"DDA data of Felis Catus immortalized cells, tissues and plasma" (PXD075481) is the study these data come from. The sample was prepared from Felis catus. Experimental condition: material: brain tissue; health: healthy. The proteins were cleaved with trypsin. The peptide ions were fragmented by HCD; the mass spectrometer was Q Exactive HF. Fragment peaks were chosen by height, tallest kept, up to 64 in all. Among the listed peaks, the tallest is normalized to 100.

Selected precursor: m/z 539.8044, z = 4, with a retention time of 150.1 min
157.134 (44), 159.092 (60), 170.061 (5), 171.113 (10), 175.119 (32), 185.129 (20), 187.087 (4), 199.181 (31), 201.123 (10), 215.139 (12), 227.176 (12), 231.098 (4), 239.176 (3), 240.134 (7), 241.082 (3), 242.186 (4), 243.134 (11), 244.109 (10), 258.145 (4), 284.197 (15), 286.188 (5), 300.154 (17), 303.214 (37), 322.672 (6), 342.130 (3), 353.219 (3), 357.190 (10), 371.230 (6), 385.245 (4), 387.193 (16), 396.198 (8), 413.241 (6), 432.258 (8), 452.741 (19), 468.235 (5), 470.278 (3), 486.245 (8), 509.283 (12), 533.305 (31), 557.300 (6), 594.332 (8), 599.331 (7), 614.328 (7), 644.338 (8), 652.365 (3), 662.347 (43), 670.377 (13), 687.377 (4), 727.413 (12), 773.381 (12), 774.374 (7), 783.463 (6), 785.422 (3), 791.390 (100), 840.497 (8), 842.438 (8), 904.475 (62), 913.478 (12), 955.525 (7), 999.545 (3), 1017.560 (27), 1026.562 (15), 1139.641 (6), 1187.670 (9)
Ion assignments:
- 175.119: y1 +R
- 303.214: y2 +K
- 432.258: y3 +E
- 533.305: y4 +T
- 662.347: y5 +E
- 791.390: y6 +E
- 396.198: y6++
- 904.475: y7 +I
- 452.741: y7++
- 1017.560: y8 +L
- 509.283: y8++
- 1187.670: y10 +GL
- 594.332: y10++
- 687.377: y11++ +W
- 185.129: b2 +LA
- 300.154: b3 +D
- 413.241: b4 +L
- 670.377: b6 +KE
- 783.463: b7 +L
- 1026.562: b9 +WG
- 1139.641: b10 +L
- 286.188: y2-NH3
- 644.338: y5-H2O
- 322.672: y5-H2O++
- 773.381: y6-H2O
- 387.193: y6-H2O++
- 999.545: y8-H2O
- 652.365: b6-H2O
- 157.134: a2
- 385.245: a4
- 171.113: int GL
- 199.181: int LL-CO
- 215.139: int EL-CO
- 227.176: int LL
- 231.098: int ET
- 240.134: int KE-H2O
- 242.186: int LK
- 243.134: int EL
- 244.109: int WG
- 258.145: int KE
- 284.197: int GLL
- 353.219: int LKE-H2O
- 357.190: int LWG
- 371.230: int LKE
- 470.278: int LWGL
- 159.092: imm W
Proposed sequence: LADLKELWGLLIEETEKR [almost certain]
Mass error: -0.2 ppm
Explained intensity: 87%
Protein match: Spectrin beta chain (SPTBN1, A0ABI7VQT8)
Measured neutral mass: 2155.188 Da